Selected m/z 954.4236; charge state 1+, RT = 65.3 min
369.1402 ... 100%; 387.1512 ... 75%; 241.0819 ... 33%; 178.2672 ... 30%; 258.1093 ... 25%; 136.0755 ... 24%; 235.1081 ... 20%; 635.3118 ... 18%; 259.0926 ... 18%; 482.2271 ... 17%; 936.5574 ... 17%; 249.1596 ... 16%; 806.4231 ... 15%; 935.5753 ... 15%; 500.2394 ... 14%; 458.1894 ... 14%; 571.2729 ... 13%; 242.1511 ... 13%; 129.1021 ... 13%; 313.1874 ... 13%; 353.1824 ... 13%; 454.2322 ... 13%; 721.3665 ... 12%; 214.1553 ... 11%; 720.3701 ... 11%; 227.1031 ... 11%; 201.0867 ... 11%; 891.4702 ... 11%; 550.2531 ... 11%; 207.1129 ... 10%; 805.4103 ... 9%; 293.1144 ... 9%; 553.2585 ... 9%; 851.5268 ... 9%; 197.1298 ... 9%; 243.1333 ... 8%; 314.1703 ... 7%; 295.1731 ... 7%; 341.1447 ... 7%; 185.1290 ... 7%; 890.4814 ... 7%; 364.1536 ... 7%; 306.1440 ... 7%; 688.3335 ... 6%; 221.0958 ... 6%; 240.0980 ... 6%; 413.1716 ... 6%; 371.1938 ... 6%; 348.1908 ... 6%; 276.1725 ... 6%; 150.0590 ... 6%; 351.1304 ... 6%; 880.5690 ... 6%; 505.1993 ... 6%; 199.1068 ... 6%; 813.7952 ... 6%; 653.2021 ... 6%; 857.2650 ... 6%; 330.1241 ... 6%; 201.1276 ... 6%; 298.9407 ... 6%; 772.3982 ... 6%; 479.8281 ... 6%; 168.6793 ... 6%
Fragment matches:
150.06	y1
221.10	y2
259.09	b2
387.15	b3
500.24	b4
571.27	b5
482.23	b4-H2O
553.26	b5-H2O
306.14	int(AYA)
313.19	int(QIA)
348.19	int(IAY)
353.18	int(EQI-H2O)
371.19	int(EQI)
136.08	immonium Y
Call: EEQIAYAM, 99%
Mods: none | Theoretical neutral mass: 953.4164 Da | Error: -0.1 ppm | Share of listed intensity explained: 27% | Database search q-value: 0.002 | Protein: 26S proteasome non-ATPase regulatory subunit 4 (PSMD4, P55036) | Protein positions: 284-291 | Neutral mass: 953.416 Da | Residues whose order the peaks leave open: none

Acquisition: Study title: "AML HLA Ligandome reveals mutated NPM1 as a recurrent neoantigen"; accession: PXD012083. The sample was sourced from Homo sapiens. Conditions of this sample: clinical group: acute myeloid leukemia; extract: HLA-bound peptides (immunoprecipitation). Digestion enzyme: none used. Fragmentation type: HCD.